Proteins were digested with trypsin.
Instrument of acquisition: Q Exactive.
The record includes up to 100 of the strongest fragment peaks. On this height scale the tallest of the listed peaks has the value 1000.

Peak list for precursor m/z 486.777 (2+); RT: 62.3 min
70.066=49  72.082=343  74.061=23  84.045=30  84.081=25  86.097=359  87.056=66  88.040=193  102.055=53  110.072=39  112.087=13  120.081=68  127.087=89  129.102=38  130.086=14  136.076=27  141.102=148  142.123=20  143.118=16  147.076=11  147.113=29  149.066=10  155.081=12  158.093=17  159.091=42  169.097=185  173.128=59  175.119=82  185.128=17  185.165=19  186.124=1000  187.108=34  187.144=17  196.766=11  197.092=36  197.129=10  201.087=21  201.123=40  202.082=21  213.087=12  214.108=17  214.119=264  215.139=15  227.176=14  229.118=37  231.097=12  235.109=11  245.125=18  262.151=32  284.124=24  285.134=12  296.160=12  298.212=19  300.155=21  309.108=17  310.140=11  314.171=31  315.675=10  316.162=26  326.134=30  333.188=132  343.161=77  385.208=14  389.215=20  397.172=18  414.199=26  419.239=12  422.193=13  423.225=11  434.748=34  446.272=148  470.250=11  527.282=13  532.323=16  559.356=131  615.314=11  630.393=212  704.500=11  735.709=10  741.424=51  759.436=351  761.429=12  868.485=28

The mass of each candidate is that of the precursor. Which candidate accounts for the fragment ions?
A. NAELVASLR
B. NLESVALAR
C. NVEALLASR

Answer: C (NVEALLASR). For the b and y ions, the match counts are 3 for A, 1 for B and 11 for C.

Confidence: 0.99
Ion assignments: 72.082 [immonium V], 84.045 [immonium E-18], 86.097 [immonium L/I], 87.056 [a1], 102.055 [immonium E], 112.087 [immonium R-17], 158.093 [y1-17], 175.119 [y1], 185.128 [AL internal], 186.124 [a2], 197.092 [b2-17], 201.087 [EA internal], 201.123 [VE-28 internal], 214.119 [b2], 227.176 [LL internal], 229.118 [VE internal], 245.125 [y2-17], 262.151 [y2], 296.160 [EAL-18 internal], 298.212 [ALL internal], 300.155 [VEA internal], 314.171 [EAL internal], 316.162 [y3-17], 326.134 [b3-17], 333.188 [y3], 343.161 [b3], 397.172 [b4-17], 414.199 [b4], 446.272 [y4], 527.282 [b5], 559.356 [y5], 630.393 [y6], 741.424 [y7-18], 759.436 [y7]